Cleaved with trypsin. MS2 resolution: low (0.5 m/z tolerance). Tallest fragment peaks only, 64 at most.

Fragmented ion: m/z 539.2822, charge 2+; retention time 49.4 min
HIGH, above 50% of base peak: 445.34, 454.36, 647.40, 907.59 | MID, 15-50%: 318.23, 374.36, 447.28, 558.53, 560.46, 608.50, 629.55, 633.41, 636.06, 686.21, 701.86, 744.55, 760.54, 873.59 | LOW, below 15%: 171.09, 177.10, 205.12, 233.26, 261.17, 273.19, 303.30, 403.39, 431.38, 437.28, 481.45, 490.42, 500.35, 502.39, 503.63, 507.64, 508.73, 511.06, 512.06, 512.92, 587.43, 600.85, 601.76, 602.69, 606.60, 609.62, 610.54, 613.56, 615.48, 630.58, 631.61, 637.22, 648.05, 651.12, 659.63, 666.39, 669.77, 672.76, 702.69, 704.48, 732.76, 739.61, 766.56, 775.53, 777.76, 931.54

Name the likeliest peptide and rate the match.
GFEDALAAGVK
Match confidence: very high, 99%
Lower-ranked matches: -

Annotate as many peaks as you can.
445.34 [y5], 629.55 [y7], 744.55 [y8], 558.53 [y6], 873.59 [y9], 374.36 [y4], 633.41 [b6], 511.06 [y10^2], 704.48 [b7], 931.54 [b10], 205.12 [b2], 630.58 [y7 isotope], 303.30 [y3], 775.53 [b8], 437.28 [y9^2], 615.48 [b6-H2O]

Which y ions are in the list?
y3, y4, y5, y6, y7, y8, y9 and y10.

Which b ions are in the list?
b2, b6, b7, b8 and b10.

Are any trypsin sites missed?
None present.

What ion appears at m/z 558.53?
m/z 558.53 represents y6, namely the last 6 residues (LAAGVK), charge 1+.